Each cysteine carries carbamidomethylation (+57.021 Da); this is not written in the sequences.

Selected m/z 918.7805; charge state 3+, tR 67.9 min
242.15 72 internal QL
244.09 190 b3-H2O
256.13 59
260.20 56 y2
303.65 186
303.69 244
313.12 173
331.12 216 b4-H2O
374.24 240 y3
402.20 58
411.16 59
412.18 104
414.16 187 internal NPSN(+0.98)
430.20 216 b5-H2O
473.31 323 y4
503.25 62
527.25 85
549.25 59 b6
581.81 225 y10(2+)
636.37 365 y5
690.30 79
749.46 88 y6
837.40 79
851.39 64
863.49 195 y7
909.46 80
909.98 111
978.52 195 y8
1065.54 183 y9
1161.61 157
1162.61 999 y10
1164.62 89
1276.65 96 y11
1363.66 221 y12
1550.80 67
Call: SSSSVTSSQLQNNASNPSN(+0.98)NLYVNLK
Confidence: very likely
Chemical formula: C113H184N34O46
Calculated monoisotopic mass: 2753.3104 Da
Precursor error: +3.4 ppm
Cleavages seen: 12 of 25
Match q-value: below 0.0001
Species: Streptococcus mutans

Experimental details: Material from Streptococcus mutans serotype C was analysed. The sample: material: cytoplasmic membrane; medium: Terleckyj defined medium; genotype: wild type. Cleavage enzyme: trypsin. Tandem mass spectra were obtained on Q Exactive HF.